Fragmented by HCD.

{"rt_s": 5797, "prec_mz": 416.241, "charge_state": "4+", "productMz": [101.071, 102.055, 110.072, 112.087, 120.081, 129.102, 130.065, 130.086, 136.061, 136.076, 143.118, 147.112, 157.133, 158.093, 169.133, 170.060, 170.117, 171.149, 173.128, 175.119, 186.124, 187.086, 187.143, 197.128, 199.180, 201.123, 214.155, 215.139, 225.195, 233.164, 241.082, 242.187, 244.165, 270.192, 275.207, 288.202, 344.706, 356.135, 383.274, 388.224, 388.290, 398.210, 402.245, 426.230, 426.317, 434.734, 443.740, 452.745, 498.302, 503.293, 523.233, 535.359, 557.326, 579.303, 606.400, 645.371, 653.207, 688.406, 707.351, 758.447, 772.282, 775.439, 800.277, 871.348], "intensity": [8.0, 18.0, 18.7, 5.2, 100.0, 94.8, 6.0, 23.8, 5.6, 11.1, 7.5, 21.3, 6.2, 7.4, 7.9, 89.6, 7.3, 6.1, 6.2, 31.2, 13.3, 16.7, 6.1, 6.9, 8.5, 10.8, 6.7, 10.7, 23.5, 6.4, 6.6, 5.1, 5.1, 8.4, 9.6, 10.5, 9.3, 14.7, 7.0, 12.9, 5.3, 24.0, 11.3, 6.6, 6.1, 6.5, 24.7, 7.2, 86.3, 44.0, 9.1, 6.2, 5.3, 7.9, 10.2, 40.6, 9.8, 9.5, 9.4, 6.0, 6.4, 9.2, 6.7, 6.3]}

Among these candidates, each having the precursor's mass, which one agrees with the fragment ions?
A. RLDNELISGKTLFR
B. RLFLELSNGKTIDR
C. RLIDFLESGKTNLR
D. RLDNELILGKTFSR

Result: C, RLIDFLESGKTNLR.

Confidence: confident
Fragment matches:
mz,ion
102.06,imm(E)
112.09,imm(R-NH3)
120.08,imm(F)
158.09,y1-NH3
175.12,y1
186.12,internal GK
270.19,b2
288.20,y2
344.71,y6^2
383.27,b3
388.22,y7^2
402.25,y3
443.74,y8-H2O^2
452.75,y8^2
498.30,b4
503.29,y4
645.37,b5
688.41,y6
758.45,b6
775.44,y7